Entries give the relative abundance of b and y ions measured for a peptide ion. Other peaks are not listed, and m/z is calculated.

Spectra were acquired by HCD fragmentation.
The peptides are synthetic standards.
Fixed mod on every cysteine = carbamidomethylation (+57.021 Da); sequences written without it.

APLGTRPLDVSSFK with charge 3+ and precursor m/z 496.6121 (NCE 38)
147.11 69 y1+
169.10 33 b2+
282.18 2 b3+
294.18 53 y2+
381.21 18 y3+
440.25 1 b5+
446.74 3 y8++
461.26 5 b9++
468.25 18 y4+
510.80 1 b10++
567.31 25 y5+
575.32 4 y10++
603.83 100 y11++
660.37 92 y12++
682.34 6 y6+
708.90 6 y13++
795.42 2 y7+
892.48 15 y8+
921.52 9 b9+
1206.65 2 y11+

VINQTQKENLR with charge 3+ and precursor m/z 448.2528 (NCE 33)
175.12 26 y1+
213.16 14 b2+
288.20 10 y2+
327.20 2 b3+
330.20 4 y5++
394.22 3 y6++
402.25 28 y3+
444.75 19 y7++
508.78 13 y8++
531.29 57 y4+
565.80 100 y9++
622.34 45 y10++
659.38 57 y5+
787.44 46 y6+
888.49 85 y7+
1016.55 12 y8+
1130.59 2 y9+

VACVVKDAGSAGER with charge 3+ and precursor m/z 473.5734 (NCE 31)
171.11 34 b2+
175.12 14 y1+
216.61 2 y4++
304.16 2 y2+
331.14 42 b3+
361.18 30 y3+
386.70 2 b7++
430.21 9 b4+
432.22 26 y4+
445.72 49 y9++
495.25 32 y10++
519.25 20 y5+
529.28 2 b5+
544.79 24 y11++
558.28 4 b12++
576.27 48 y6+
624.80 88 y12++
647.31 51 y7+
660.32 68 y13++
762.34 100 y8+
772.40 3 b7+
890.43 62 y9+
900.46 2 b9+
989.50 40 y10+
1088.57 5 y11+

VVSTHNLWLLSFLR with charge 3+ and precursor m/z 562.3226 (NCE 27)
175.12 6 y1+
199.14 25 b2+
261.66 2 y4++
288.20 4 y2+
318.20 6 y5++
319.67 2 b6++
376.21 2 b7++
435.27 20 y3+
469.25 16 b8++
522.30 90 y4+
525.79 12 b9++
582.33 1 b10++
635.39 100 y5+
638.33 6 b6+
649.87 17 y10++
700.40 3 y11++
743.91 76 y12++
748.47 57 y6+
751.41 32 b7+
793.45 19 y13++
934.55 17 y7+
937.49 28 b8+
1047.64 5 y8+
1050.57 18 b9+
1161.68 6 y9+

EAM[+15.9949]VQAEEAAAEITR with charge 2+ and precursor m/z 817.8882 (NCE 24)
175.12 5 y1+
201.09 1 b2+
276.17 15 y2+
348.12 49 b3+
389.25 16 y3+
447.19 19 b4+
518.29 21 y4+
575.25 16 b5+
589.33 29 y5+
594.80 4 y11++
644.33 3 y12++
646.29 17 b6+
660.37 33 y6+
717.85 14 y13++
731.40 32 y7+
753.37 2 y14++
775.33 7 b7+
860.45 37 y8+
904.37 6 b8+
975.41 7 b9+
989.49 57 y9+
1046.45 8 b10+
1060.53 100 y10+
1117.48 5 b11+
1188.59 66 y11+
1246.53 3 b12+
1287.65 36 y12+
1359.61 2 b13+

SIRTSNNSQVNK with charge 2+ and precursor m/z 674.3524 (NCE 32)
147.11 51 y1+
261.16 81 y2+
357.22 12 b3+
360.22 23 y3+
387.20 19 b7++
430.71 33 b8++
494.74 8 b9++
545.30 10 b5+
659.35 21 b6+
773.39 30 b7+
860.42 43 b8+
988.48 100 b9+
991.48 7 y9+
1087.55 36 b10+
1201.59 17 b11+

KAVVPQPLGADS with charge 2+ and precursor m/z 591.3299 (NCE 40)
106.05 24 y1+
200.14 10 b2+
221.08 55 y2+
292.11 2 y3+
299.21 40 b3+
312.20 16 b6++
349.14 6 y4+
360.72 5 b7++
398.28 100 b4+
462.22 6 y5+
495.33 10 b5+
559.27 59 y6+
623.39 93 b6+
720.44 1 b7+
784.38 5 y8+
833.52 6 b8+
890.55 6 b9+
961.58 4 b10+
1076.61 1 b11+

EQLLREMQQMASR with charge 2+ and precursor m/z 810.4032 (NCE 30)
175.12 40 y1+
258.11 40 b2+
745.88 100 y12++
851.39 40 y7+
980.43 40 y8+